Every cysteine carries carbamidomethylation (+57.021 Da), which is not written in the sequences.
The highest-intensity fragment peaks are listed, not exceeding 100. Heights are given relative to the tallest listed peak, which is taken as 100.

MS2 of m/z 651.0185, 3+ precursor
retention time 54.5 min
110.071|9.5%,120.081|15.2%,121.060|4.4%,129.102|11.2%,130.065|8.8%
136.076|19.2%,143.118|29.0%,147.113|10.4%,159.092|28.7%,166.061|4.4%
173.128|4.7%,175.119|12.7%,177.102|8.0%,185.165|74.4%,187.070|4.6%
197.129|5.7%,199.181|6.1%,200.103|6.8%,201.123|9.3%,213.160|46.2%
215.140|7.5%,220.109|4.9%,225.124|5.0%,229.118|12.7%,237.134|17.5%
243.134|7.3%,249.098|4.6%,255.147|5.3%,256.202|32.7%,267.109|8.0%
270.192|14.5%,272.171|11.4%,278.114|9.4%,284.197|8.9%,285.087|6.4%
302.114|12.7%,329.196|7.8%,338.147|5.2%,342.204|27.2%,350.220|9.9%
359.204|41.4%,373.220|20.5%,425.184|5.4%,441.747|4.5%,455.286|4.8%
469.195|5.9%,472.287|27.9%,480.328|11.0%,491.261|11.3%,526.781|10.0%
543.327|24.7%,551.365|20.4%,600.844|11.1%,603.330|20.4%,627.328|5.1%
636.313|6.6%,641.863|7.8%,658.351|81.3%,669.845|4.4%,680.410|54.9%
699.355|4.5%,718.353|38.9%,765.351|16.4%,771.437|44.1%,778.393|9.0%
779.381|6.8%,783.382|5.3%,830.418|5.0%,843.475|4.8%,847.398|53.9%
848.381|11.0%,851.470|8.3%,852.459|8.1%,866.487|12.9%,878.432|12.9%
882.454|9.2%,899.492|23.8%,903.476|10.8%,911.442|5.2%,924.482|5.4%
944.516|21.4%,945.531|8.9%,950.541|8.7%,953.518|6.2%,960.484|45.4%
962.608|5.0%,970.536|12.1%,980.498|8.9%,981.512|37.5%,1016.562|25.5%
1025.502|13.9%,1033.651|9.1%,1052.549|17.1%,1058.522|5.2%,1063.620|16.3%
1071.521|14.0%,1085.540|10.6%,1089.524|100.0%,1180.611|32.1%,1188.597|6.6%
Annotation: 658.35 y6, 680.41 b6, 771.44 y7, 981.51 b8, 1180.61 b10, 159.09 imm. W, 472.29 y4, 543.33 y5, 899.49 y8, 373.22 y3, 551.37 b5, 1052.55 b9, 270.19 b2, 866.49 b7, 175.12 y1, 970.54 y9, 272.17 y2, 491.26 b8^2, 480.33 b4, 526.78 b9^2, 350.22 b3-NH3, 953.52 a8, 255.15 y2-NH3
Best candidate: RIPLAEWDAQIDAVTPR (99%)
Mods: none
Theoretical neutral mass: 1950.0323 Da
Error: +0.7 ppm
Share of listed intensity explained: 33%
Bonds covered: 14 of 16
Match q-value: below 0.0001
Stretches of unproven order: R1-I2, P3-L4
Another precursor seems to contribute: LVELEDMLPSR, charge 2, m/z 651.35; its peaks: 213.16 b2, 342.20 b3, 359.20 y3, 455.29 b4, 603.33 y5, 699.36 b6, 718.35 y6, 847.40 y7, 960.48 y8, 1089.52 y9, 1188.60 y10

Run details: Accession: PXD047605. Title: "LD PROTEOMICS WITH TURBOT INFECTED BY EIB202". This sample is of Scophthalmus maximus origin. The sample: material: liver lipid droplets; time: 48 hours post-injection; treatment: PBS injection (control). The peptides result from digestion with trypsin. Fragmentation was carried out by HCD, with Q Exactive HF as the instrument.